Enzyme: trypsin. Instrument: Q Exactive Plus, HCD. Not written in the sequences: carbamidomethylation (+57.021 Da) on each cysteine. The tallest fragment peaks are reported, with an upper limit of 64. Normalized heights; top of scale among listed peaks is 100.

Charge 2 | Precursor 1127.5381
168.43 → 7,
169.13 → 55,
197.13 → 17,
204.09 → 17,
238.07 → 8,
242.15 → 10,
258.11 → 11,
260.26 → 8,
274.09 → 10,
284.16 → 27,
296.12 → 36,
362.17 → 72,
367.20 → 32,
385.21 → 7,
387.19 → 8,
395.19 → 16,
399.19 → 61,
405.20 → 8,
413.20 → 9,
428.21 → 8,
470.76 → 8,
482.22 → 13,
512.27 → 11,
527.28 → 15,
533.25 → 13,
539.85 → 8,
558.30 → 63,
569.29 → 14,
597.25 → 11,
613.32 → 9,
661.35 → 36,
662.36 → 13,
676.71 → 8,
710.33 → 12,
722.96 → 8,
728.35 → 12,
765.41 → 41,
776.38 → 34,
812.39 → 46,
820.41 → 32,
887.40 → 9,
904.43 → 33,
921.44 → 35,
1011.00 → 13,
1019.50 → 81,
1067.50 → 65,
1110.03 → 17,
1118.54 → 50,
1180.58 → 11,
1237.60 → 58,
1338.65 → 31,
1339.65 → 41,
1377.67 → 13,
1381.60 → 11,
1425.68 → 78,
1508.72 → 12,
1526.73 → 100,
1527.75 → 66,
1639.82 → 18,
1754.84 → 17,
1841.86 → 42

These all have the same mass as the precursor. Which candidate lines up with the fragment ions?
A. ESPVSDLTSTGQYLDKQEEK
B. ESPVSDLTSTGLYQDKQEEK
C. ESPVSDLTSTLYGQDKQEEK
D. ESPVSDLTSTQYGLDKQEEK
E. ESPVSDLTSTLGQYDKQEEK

Answer: B

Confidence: firm
Peaks accounted for:
mz,ion
169.13,PV-CO internal
197.13,PV internal
258.11,QE internal
284.16,SPV internal
296.12,b3-H2O
385.21,a4
387.19,y3-H2O
395.19,b4-H2O
399.19,PVSD internal
405.20,y3
413.20,b4
482.22,b5-H2O
512.27,PVSDL internal
533.25,y4
597.25,b6-H2O
613.32,PVSDLT internal
661.35,y5
710.33,b7-H2O
728.35,b7
776.38,y6
820.41,y14++
887.40,y7-NH3
904.43,y7
921.44,y16++
1011.00,y18-NH3++
1019.50,y18++
1067.50,y8
1118.54,precursor-H2O++
1180.58,y9
1237.60,y10
1338.65,y11
1339.65,y11 isotope
1425.68,y12
1508.72,y13-H2O
1526.73,y13
1639.82,y14
1754.84,y15
1841.86,y16